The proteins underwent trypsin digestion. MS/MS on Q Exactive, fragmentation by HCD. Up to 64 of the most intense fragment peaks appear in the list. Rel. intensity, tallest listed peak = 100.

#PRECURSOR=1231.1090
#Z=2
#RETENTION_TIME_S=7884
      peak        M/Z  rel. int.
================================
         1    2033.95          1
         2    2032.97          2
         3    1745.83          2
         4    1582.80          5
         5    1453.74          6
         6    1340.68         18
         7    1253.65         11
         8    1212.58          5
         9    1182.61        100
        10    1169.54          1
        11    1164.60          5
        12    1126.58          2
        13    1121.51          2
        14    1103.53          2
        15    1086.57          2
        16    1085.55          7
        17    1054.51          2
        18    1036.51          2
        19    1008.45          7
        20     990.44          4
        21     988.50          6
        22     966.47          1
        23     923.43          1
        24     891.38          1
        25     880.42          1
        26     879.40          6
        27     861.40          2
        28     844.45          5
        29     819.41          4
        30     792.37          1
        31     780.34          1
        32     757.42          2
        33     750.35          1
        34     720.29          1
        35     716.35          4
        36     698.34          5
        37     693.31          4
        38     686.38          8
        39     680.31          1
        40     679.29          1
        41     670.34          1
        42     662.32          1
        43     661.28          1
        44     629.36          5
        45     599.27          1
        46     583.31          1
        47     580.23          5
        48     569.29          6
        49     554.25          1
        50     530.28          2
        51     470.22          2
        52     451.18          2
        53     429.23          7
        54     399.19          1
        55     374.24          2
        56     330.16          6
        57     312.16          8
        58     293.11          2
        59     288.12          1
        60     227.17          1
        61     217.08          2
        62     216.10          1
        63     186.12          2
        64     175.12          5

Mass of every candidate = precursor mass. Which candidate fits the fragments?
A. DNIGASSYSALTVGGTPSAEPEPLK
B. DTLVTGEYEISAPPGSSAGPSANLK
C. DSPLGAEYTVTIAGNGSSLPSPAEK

B

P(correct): 99%
Peak assignments: 1182.61 -> y13, 1340.68 -> y15, 1253.65 -> y14, 312.16 -> b3-H2O, 686.38 -> y7, 1008.45 -> b9, 1085.55 -> y12, 429.23 -> b4, 1453.74 -> y16, 330.16 -> b3, 879.40 -> b8, 569.29 -> b6-H2O, 988.50 -> y11, 1164.60 -> y13-H2O, 844.45 -> y9, 698.34 -> b7-H2O, 629.36 -> y6, 1582.80 -> y17, 716.35 -> b7, 990.44 -> b9-H2O, 530.28 -> b5, 861.40 -> b8-H2O, 293.11 -> int. EY, 374.24 -> y3, 757.42 -> y8, 1103.53 -> b10-H2O, 2032.97 -> y21, 217.08 -> b2, 966.47 -> y20²⁺, 662.32 -> y15-NH3²⁺, 216.10 -> int. SAG, 288.12 -> int. TGE